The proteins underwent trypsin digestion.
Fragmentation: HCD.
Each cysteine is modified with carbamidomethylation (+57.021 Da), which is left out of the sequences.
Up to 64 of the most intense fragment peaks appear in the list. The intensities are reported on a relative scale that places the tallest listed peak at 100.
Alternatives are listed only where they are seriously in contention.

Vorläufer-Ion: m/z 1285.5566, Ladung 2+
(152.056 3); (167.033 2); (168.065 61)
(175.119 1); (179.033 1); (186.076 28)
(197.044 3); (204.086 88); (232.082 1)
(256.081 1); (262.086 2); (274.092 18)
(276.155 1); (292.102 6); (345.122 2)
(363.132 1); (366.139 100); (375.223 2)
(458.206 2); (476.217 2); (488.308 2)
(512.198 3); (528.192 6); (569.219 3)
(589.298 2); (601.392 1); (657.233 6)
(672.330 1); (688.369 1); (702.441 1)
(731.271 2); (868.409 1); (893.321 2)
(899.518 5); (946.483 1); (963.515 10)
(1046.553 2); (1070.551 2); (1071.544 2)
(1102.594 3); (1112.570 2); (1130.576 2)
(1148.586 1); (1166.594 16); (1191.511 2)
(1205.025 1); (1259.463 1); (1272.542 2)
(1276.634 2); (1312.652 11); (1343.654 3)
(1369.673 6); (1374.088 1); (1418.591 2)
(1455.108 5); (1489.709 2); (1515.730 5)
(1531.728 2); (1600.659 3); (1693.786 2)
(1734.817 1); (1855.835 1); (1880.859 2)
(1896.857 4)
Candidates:
#1 NM[Oxidation]TLLVEK, glycosylated (about 1607 Da of glycan, composition uncertain): highly likely
Precursor neutral mass: 2569.099 Da
Assigned peaks:
HexNAc-2H2O 168.065
HexNAc-H2O 186.076
HexNAc 204.086
b2 262.086
y2 276.155
b3-H2O 345.122
b3 363.132
HexHexNAc 366.139
y3 375.223
b4-H2O 458.206
b4 476.217
y4 488.308
HexHexNAcFuc 512.198
Hex2HexNAc 528.192
b5 589.298
y5 601.392
b6 688.369
y6 702.441
Y0 963.515
Y1 1166.594
Y1+Fuc 1312.652
Y2 1369.673
Y2+Fuc 1515.730
Y3 1531.728
Y4 1693.786
Y5 1855.835